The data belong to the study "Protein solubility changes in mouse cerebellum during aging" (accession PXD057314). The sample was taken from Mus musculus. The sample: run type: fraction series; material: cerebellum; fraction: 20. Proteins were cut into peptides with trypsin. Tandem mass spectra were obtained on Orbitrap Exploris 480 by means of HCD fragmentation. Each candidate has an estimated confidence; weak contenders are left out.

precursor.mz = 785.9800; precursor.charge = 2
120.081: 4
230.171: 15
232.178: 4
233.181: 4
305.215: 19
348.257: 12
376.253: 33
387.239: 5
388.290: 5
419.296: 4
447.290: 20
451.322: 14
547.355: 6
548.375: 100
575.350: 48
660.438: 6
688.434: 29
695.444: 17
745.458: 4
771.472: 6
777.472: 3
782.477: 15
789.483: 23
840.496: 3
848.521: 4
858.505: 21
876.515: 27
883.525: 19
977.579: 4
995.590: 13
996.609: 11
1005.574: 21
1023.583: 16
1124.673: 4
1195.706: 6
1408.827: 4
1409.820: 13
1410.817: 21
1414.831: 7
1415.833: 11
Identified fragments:
120.081	immonium F
305.215	whole tag
348.257	a1
376.253	b1
419.296	a2
447.290	b2
451.322	y1
547.355	a3
548.375	y2
575.350	b3
660.438	a4
688.434	b4
695.444	y3
771.472	b5-H2O
777.472	p-NH3(2+)
782.477	y4
789.483	b5
848.521	a6
858.505	b6-H2O
876.515	b6
883.525	y5
995.590	a7
996.609	y6
1005.574	b7-H2O
1023.583	b7
1124.673	y7
1195.706	y8
Ranking: {"[+304.2071]-AAQLTSFPK[+304.2071]": "confident"}
Mods: a TMTpro tag on the N-terminus and a TMTpro tag on K9 | Elemental formula: C60[13C]14H121N13[15N]4O19 | Monoisotopic mass: 1569.9376 Da | Precursor mass error: +5.0 ppm | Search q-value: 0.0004 | Measured neutral mass: 1569.945 Da | Order not fixed by the main ion series: none